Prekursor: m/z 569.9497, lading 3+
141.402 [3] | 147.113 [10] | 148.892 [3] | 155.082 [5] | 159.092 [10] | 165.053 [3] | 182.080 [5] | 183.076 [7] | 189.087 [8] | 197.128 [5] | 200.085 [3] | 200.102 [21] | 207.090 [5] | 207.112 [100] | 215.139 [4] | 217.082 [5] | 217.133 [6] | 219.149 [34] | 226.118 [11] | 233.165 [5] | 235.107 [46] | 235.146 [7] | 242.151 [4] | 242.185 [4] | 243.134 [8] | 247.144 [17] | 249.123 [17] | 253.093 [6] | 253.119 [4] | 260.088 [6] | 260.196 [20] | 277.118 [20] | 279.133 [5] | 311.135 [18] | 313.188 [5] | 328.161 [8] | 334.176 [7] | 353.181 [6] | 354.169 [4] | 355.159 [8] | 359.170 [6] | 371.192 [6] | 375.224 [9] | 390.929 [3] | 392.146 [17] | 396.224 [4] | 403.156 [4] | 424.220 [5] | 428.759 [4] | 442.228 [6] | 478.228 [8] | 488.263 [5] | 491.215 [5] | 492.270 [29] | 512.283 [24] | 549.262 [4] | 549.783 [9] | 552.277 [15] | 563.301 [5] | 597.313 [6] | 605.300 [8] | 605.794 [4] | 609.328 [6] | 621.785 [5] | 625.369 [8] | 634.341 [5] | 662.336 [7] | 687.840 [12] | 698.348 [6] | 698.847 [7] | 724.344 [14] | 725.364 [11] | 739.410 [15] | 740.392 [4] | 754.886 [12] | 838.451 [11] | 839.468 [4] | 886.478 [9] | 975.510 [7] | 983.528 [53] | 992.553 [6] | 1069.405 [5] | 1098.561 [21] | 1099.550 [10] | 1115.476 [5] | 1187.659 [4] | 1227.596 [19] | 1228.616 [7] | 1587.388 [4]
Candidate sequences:
* AYVFEDPFNIHDLK 0.99
Share of listed intensity explained: 59% | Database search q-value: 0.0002 | Protein match: ATP-dependent 6-phosphofructokinase, liver type (PFKL, P17858) | Location: 592-605 | Observed mass: 1706.827 Da | Specificity: one end was not made by the enzyme | Order taken from the database: A1-Y2
Assigned peaks:
207.11: a2
983.53: y8
235.11: b2
219.15: internal-VF-CO
492.27: y8++
512.28: y4
1098.56: y9
260.20: y2
277.12: internal-FE
1227.60: y10
249.12: internal-FE-CO
392.15: internal-FED
247.14: internal-VF
739.41: y6
724.34: internal-PFNIHD
687.84: y11++
147.11: y1
549.78: y9++
375.22: y3
886.48: y7
625.37: y5
605.30: y10-H2O++
334.18: b3
359.17: internal-PFN
253.09: internal-HD
491.22: internal-VFED
313.19: y5++
605.79: y10-NH3++
242.19: y2-H2O

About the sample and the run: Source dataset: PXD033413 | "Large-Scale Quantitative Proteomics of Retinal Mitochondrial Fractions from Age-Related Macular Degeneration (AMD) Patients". Origin (species): Homo sapiens. Conditions of this sample: material: retinal pigment epithelium, organelle-enriched fraction; clinical group: no AMD (Minnesota Grading System stage 1). The proteins were cleaved with trypsin. Data were collected on Orbitrap Fusion Lumos.